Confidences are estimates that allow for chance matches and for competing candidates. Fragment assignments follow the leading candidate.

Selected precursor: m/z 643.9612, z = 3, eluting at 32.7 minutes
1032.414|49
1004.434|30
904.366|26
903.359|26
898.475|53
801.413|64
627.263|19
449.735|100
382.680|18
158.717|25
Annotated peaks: y8 (801.413) | y9 +P (898.475) | y9 2+ (449.735) | b8 (1032.414)
Best hit: RTEEEEEEPPDAQTAAK (weak)
Measured neutral mass: 1928.862 Da

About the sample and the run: The origin of the sample is Mus musculus. Enzyme used for proteolysis: trypsin. Fragmentation: HCD; instrument: Orbitrap Exploris 480.